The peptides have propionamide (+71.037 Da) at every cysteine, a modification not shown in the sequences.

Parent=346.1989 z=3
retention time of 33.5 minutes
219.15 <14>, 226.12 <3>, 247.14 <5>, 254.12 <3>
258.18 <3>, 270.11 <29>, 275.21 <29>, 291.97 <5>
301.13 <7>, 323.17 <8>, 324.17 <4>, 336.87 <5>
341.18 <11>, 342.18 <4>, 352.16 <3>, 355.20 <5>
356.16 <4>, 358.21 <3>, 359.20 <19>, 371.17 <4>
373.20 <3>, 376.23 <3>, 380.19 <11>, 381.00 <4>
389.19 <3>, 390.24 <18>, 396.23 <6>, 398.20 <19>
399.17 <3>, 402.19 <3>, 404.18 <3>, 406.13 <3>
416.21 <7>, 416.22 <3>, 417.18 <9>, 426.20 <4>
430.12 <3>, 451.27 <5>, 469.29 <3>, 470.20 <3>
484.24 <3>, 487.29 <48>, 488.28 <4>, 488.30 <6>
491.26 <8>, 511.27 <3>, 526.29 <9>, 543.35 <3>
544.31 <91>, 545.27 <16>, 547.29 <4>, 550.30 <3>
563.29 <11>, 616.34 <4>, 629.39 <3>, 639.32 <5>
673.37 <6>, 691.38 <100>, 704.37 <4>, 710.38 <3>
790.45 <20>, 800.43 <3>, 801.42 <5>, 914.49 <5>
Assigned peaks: 275.21 (y2); 390.24 (y3); 487.29 (y4); 544.31 (y5); 691.38 (y6); 790.45 (y7); 247.14 (b2); 550.30 (b5); 373.20 (y3-NH3); 526.29 (y5-H2O); 673.37 (y6-H2O); 219.15 (a2); 270.11 (int. GPD); 341.18 (int. PDK); 398.20 (int. GPDK)
Best match: VFVFGPDKK
Probability: 99%
Chemical formula: C51H77N11O12
Monoisotopic mass: 1035.5753 Da
Intensity explained: 63%
Source protein: Peroxiredoxin-6 (PRDX6, P30041)
Neutral mass: 1035.575 Da
Stretches of unproven order: V1-F2

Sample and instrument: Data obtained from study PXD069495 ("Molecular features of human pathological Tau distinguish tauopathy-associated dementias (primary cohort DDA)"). Sample species: Homo sapiens. Experimental condition: material: cerebral cortex; clinical group: chronic traumatic encephalopathy; extract: sarkosyl-insoluble fraction. The digestion used trypsin. Acquisition was done on timsTOF Pro.